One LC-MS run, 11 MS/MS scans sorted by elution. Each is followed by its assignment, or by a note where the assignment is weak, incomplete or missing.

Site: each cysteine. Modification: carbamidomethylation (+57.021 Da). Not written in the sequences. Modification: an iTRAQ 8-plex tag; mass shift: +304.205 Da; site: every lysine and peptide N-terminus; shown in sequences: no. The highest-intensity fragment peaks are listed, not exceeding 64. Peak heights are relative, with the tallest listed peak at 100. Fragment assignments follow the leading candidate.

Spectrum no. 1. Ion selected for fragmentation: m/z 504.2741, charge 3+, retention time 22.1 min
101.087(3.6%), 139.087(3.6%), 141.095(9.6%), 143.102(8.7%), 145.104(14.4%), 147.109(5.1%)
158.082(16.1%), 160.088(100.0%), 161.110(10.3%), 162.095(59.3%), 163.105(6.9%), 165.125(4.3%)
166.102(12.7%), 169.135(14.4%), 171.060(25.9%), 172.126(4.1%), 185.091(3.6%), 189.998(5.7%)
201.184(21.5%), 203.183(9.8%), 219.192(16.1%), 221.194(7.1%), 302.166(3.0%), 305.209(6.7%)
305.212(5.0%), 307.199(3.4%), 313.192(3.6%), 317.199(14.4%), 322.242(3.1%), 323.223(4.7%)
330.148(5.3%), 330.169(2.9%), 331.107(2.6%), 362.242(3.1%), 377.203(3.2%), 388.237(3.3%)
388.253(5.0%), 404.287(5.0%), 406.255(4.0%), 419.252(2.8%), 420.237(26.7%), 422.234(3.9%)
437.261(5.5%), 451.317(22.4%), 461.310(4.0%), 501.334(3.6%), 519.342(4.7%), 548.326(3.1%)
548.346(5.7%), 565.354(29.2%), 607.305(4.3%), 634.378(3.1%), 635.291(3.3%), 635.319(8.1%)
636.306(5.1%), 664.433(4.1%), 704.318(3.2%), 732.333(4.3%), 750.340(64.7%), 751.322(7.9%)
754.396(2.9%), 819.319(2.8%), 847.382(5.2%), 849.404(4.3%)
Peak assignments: -
Match: unidentified

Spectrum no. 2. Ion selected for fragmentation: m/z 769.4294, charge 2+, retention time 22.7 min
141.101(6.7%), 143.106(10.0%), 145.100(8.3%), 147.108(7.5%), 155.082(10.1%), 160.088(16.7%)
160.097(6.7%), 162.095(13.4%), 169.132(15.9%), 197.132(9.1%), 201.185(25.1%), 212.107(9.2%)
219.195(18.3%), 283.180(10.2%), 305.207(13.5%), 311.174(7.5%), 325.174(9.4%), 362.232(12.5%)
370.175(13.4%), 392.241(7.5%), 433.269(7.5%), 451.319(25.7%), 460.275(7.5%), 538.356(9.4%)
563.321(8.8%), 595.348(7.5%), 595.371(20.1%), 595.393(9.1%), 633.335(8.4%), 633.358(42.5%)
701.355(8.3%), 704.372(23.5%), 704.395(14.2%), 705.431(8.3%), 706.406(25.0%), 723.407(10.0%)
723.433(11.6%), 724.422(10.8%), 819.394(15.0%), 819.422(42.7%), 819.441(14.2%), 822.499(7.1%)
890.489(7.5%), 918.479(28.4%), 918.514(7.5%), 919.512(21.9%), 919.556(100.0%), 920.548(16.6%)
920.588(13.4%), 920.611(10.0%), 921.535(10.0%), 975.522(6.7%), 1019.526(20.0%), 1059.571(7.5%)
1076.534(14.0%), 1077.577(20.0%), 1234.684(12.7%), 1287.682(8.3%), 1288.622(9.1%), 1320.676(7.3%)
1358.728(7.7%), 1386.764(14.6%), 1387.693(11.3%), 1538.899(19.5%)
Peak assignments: -
Match: no peptide assigned

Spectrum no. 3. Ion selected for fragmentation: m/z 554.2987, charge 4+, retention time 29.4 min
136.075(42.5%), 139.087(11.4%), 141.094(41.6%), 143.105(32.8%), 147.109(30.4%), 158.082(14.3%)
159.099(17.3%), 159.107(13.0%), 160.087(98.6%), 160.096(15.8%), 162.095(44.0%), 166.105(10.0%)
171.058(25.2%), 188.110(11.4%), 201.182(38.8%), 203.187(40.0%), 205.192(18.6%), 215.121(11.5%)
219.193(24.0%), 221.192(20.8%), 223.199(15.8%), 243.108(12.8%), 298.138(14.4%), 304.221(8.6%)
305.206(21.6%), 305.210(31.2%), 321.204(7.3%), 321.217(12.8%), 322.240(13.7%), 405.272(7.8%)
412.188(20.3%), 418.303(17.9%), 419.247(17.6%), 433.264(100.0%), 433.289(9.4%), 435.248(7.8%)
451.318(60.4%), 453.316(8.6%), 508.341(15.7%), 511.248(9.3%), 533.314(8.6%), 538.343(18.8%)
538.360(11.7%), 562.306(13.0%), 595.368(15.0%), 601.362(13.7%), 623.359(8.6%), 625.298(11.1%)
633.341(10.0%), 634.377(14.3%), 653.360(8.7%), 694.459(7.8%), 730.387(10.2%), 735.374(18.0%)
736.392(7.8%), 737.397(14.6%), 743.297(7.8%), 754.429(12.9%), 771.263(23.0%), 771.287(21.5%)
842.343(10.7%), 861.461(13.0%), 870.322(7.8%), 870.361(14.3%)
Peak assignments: -
Match: no confident match

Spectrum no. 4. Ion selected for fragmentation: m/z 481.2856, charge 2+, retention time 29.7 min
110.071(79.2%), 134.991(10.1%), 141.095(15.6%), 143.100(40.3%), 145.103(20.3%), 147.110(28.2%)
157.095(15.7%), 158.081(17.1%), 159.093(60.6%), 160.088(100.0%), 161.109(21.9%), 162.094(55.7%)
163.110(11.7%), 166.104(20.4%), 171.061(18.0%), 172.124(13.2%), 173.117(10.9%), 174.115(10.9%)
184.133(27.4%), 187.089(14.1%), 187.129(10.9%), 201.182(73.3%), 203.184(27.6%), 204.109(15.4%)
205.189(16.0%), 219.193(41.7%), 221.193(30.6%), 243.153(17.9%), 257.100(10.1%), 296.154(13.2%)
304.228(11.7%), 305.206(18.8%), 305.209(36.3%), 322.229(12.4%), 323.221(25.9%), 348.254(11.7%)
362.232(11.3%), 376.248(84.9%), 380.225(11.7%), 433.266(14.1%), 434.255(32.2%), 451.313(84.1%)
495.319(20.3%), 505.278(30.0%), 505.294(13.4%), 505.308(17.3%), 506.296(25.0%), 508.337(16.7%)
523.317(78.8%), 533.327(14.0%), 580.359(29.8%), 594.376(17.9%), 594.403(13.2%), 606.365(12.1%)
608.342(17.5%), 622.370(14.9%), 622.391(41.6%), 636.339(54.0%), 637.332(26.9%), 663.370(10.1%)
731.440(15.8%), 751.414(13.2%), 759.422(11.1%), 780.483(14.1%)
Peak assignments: -
Match: no confident match

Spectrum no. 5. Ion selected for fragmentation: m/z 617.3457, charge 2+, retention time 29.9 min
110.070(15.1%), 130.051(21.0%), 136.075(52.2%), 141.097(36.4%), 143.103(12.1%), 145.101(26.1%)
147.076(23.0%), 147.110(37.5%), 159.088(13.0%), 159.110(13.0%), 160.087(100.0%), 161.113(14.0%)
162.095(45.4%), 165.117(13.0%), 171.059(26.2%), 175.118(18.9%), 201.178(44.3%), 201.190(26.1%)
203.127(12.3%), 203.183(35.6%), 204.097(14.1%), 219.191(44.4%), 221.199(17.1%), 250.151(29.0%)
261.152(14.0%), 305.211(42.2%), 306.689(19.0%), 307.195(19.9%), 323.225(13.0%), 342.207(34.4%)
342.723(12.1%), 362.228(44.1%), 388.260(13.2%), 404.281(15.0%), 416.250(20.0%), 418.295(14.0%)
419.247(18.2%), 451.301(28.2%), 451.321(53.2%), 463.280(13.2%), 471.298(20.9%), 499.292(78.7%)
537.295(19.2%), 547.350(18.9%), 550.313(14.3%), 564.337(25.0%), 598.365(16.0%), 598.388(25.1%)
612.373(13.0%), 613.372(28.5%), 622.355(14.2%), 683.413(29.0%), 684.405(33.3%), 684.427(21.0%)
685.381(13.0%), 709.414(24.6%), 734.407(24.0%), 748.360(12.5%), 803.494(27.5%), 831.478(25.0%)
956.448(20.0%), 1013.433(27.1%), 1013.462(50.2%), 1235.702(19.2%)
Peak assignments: 147.076 y1 +Q, 204.097 y2 +G, 362.228 b1 +G, 499.292 b2 +H, 612.373 b3 +L, 683.413 b4 +A, 342.207 b4++, 130.051 y1-NH3, 463.280 b6-H2O++, 471.298 a2, 110.070 imm. H, 305.211 tag ion
Match: GHLAFLSGQ
Confidence: 60%

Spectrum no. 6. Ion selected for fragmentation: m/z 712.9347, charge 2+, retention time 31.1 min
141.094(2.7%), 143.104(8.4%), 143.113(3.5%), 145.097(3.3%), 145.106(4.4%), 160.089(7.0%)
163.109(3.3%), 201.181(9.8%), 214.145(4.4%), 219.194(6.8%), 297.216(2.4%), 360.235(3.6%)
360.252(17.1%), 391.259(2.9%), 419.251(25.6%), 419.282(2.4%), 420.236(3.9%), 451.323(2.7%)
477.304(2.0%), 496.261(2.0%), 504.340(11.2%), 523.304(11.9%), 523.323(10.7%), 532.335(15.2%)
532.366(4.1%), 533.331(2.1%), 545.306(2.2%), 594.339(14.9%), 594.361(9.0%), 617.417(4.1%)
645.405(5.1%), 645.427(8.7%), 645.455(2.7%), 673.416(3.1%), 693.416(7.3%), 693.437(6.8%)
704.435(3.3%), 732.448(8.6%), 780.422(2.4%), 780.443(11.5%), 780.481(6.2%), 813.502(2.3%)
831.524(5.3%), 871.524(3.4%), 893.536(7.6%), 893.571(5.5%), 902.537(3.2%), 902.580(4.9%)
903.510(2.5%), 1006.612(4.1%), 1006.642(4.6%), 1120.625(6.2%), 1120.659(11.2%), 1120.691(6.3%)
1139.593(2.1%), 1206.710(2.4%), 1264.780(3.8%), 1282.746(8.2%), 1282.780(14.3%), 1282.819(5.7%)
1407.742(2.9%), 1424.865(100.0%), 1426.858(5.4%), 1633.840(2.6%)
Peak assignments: -
Match: none found

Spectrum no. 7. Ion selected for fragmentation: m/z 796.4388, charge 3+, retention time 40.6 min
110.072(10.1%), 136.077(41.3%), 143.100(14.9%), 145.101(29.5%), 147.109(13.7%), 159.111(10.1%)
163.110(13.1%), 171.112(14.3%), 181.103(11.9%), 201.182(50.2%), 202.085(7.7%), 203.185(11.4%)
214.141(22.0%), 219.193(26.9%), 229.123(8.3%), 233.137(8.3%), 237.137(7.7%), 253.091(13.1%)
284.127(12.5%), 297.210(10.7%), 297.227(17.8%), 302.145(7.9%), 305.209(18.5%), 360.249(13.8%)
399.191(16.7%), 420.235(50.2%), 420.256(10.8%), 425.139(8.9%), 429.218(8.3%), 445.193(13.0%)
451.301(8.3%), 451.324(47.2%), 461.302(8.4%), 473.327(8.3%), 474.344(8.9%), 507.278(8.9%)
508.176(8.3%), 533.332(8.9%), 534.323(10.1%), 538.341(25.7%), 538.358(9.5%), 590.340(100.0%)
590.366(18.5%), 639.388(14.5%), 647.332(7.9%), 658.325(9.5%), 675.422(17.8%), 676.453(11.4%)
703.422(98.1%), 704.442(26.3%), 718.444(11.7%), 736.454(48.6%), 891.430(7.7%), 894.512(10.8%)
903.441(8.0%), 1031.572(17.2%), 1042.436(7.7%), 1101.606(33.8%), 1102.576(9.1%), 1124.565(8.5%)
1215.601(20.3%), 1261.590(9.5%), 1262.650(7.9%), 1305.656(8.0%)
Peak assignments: -
Match: unassigned

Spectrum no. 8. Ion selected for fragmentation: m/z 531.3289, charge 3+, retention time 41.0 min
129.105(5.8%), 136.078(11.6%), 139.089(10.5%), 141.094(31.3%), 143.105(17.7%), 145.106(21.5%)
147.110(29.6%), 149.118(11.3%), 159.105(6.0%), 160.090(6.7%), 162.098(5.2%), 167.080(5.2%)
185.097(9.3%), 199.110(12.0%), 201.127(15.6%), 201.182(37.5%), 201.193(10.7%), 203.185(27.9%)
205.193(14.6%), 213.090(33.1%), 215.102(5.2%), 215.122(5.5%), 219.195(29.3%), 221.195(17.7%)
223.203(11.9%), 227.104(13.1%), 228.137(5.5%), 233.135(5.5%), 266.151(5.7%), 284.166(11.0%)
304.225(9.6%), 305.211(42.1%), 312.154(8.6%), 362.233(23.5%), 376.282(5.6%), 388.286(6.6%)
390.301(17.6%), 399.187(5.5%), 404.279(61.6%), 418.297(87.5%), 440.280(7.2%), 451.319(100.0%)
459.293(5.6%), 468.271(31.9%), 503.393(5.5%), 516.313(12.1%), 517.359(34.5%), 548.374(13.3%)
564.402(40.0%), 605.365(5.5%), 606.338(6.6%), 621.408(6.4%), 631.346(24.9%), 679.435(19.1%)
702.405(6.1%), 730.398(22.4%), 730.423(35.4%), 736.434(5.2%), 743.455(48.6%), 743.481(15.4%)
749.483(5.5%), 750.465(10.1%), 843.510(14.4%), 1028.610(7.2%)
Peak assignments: 451.319 y1 +K, 564.402 y2 +L, 679.435 y3 +D, 750.465 y4 +A, 418.297 b1 +I, 743.455 b4 +IPD, 1028.610 b7 +VAD, 390.301 a1, 503.393 a2, 312.154 internal PDV, 305.211 tag ion
Match: IIPDVADLK
Confidence: 80%

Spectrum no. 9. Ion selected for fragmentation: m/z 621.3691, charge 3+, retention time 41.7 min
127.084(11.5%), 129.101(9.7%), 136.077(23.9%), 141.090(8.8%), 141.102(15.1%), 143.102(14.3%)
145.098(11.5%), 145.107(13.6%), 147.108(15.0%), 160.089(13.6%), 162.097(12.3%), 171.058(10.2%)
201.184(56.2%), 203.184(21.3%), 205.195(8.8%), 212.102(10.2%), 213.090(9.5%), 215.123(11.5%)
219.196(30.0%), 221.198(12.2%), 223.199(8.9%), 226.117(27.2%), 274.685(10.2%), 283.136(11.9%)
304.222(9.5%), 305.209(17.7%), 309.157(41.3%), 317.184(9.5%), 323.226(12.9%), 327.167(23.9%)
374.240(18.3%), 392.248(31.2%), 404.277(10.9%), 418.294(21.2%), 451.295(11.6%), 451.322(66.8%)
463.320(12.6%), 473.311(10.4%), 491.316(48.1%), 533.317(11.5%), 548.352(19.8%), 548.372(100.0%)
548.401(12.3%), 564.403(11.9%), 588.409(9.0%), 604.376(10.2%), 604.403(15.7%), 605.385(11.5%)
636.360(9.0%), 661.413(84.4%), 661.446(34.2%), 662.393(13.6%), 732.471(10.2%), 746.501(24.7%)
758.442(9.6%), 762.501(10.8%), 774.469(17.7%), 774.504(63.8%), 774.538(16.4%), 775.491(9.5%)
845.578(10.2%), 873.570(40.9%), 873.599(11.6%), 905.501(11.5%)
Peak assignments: -
Match: unknown

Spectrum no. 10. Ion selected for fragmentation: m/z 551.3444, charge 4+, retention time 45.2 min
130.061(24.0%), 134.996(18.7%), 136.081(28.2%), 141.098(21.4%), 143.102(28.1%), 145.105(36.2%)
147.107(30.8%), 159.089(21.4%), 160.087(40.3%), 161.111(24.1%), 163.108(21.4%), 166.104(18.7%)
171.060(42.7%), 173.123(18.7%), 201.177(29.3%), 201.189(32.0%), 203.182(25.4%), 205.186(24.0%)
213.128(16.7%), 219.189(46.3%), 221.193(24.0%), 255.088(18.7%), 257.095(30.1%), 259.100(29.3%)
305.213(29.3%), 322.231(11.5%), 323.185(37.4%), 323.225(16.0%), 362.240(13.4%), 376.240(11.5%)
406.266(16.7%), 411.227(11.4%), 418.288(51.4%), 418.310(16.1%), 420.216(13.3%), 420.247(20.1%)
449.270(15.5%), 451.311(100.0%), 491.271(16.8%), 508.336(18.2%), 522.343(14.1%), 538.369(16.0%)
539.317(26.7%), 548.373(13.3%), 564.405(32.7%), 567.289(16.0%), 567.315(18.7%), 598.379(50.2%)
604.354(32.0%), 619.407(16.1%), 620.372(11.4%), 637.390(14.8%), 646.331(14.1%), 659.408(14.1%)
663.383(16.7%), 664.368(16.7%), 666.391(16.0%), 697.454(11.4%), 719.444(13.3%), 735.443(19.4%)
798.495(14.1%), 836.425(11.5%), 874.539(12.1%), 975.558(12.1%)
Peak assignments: -
Match: no confident match

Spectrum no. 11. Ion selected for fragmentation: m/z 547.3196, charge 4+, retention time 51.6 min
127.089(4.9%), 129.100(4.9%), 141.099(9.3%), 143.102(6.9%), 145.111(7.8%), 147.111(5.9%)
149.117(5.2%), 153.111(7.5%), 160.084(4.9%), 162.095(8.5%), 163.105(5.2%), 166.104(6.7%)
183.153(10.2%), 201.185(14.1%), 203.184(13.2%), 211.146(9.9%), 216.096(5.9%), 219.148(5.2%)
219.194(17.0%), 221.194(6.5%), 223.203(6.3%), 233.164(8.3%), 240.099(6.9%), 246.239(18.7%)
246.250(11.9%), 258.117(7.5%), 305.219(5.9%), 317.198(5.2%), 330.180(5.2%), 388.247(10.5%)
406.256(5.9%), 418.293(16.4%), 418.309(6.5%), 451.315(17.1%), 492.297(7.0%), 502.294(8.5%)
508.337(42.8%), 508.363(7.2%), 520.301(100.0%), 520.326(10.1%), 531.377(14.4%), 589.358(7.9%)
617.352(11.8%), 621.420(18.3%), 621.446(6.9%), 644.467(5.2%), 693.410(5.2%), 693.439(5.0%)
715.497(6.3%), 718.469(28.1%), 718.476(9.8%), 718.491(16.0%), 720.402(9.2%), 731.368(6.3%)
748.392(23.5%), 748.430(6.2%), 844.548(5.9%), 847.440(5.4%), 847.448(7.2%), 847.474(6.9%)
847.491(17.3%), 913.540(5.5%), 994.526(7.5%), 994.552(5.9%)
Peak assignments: -
Match: no reliable match

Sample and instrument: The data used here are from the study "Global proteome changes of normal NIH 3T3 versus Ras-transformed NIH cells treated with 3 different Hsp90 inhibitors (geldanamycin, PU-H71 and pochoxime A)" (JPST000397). The sample derives from Mus musculus. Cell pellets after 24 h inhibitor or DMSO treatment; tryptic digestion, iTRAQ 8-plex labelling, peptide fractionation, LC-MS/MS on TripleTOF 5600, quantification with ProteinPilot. Experimental condition: material: cultured fibroblast cells; time: 24 h treatment; medium: DMEM with 10% fetal bovine serum; mixed in run: normal NIH-3T3 and Ras-transformed NIH-3T3 cells treated with vehicle (DMSO), geldanamycin, PU-H71 or pochoxime A. The protease here was trypsin. What were the spectra measured on? TripleTOF 5600.